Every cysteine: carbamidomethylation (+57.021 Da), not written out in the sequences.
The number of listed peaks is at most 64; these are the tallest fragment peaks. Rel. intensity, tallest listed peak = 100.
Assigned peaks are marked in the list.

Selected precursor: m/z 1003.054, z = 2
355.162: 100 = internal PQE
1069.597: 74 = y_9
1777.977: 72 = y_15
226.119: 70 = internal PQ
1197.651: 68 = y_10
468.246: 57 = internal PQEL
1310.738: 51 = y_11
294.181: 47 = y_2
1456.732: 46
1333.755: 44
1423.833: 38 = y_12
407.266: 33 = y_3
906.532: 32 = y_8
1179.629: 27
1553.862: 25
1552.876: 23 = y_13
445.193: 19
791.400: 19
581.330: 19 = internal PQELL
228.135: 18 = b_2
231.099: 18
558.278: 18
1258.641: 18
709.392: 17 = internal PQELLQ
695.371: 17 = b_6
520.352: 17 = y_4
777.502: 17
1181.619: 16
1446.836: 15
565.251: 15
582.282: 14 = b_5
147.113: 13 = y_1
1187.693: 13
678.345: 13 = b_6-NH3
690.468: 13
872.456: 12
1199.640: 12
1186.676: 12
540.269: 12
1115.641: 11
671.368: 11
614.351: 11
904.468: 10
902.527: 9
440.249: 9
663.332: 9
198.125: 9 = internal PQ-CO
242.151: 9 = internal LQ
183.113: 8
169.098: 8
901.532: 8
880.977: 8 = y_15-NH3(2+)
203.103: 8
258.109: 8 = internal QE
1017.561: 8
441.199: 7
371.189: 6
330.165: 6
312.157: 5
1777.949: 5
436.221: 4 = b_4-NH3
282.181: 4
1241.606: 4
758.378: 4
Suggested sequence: LNPQELLQYESGLIIFK
Reliability: 99%
PTMs: none | Calculated monoisotopic mass: 2004.0932 Da | Backbone bonds with an ion: 11 of 16 | From protein: Tricalbin (SMACR_02980, A0A8S8ZX74) | Neutral mass: 2004.093 Da | Residues whose order the peaks leave open: L1-N2, P3-Q4, E10-L13

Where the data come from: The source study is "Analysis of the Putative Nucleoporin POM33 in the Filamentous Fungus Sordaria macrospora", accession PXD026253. The origin of the sample is Sordaria macrospora. Conditions of this sample: material: mycelium; medium: biomalt maize medium (BMM), liquid; time: 3 days growth; extract: anti-TagRFP-T pulldown, in-gel tryptic digest. Enzyme used for proteolysis: trypsin. The measurements were made on Q Exactive HF. These are deconvoluted peaks, so an ion of higher charge, the precursor included, can appear at its 1+ m/z.